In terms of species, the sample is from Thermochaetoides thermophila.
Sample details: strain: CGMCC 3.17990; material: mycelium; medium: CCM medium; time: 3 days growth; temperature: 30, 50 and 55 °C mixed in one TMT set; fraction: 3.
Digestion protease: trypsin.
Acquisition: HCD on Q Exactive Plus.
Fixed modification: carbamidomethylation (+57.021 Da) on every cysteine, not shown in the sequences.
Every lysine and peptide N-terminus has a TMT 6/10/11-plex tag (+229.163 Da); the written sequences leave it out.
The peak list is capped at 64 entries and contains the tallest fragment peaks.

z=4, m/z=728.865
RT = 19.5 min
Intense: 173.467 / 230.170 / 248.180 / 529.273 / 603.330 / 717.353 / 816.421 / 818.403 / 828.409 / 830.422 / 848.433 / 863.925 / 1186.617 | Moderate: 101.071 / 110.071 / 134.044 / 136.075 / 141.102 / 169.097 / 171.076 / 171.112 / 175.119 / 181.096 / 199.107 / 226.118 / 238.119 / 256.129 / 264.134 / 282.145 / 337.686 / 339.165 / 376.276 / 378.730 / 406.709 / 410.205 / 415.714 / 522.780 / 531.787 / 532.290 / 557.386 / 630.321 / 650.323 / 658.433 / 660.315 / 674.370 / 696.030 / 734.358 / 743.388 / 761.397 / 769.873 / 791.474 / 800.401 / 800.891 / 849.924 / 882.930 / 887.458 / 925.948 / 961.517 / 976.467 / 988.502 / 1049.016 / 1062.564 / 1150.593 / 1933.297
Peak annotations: nothing assigned
ID: none found
Measured neutral mass: 2911.431 Da